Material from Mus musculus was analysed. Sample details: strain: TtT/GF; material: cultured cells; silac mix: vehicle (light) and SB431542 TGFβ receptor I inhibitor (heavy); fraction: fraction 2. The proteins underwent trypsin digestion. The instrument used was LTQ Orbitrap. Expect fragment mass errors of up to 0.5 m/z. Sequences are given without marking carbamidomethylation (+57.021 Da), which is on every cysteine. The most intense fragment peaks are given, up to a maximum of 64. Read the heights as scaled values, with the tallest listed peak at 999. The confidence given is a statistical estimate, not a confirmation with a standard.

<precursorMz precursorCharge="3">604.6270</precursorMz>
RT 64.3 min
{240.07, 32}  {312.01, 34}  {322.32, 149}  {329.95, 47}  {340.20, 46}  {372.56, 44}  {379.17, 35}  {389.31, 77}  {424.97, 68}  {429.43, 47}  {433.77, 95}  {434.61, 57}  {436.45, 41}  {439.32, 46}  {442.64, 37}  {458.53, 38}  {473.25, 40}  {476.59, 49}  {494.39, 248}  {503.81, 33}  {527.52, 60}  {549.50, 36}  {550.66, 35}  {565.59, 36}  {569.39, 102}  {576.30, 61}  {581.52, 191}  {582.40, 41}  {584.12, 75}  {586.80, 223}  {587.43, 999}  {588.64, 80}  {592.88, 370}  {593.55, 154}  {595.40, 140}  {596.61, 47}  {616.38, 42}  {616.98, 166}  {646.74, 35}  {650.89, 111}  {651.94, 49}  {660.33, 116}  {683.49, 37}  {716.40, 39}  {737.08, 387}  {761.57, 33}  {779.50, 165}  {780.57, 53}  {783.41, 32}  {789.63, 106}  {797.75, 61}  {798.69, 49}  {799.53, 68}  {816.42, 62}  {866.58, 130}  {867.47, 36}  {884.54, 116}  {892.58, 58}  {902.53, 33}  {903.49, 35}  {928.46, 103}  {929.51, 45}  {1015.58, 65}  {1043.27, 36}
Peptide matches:
1) TDLEKDIISDTSGDFR (prob. 80%)
2) other (prob. 20%)
Peak assignments: y2 322.32, y8-H2O^2 433.77, y4 494.39, b5-H2O 569.39, y5 581.52, y5 isotope 582.40, b5 587.43, b11^2 616.38, b12-H2O^2 650.89, b14-H2O^2 737.08, y7-H2O 779.50, y7-H2O isotope 780.57, y14-H2O^2 789.63, y8 884.54, b9 1015.58